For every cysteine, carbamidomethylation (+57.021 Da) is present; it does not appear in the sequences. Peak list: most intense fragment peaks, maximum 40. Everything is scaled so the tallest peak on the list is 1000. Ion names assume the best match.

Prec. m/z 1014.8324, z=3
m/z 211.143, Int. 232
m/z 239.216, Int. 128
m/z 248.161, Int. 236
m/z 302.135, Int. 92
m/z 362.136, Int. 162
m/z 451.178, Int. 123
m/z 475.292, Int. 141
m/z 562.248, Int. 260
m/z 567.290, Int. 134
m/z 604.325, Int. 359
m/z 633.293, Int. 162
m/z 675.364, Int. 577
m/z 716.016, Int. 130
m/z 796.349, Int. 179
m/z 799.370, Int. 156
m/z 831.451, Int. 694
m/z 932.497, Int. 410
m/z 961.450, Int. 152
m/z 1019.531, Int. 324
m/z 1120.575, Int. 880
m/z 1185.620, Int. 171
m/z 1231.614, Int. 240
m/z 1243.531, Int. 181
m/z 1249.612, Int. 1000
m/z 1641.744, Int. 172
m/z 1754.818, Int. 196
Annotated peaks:
248.161	y2 +TK
604.325	y5 +EQV
675.364	y6 +A
831.451	y8 +GV
932.497	y9 +T
1019.531	y10 +S
1120.575	y11 +T
1249.612	y12 +E
1641.744	y15 +DNY
1754.818	y16 +L
1231.614	y12-18
562.248	b5-18
796.349	b7-18
451.178	internal DTYA
Potential peptides:
#1 SIDTYAYFITLLDNYETSTGVAEQVTK - 0.90
Formula: C137H208N30O48 | Calculated mass: 3041.4757 Da | Precursor error: -0.1 ppm | Share of listed intensity explained: 75% | Bonds covered: 10 of 26 | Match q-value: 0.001 | Residues the ladder does not order: S1-L11, D13-Y15, G20-V21, E23-V25, T26-K27

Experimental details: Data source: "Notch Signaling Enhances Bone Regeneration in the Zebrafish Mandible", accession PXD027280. The biological material was derived from Danio rerio. Homogenized mandible tissue protein (200 µg) digested by FASP with LysC and trypsin, C18 desalted; nanoUPLC 180 min reversed-phase gradient on Q Exactive HF, positive ESI, Top15 data-dependent HCD. Recorded for this sample: material: regenerating mandible tissue. Digestion enzyme: trypsin. Spectra from Q Exactive HF. Processing: isotope clusters collapsed and converted to charge 1; other peaks left as measured.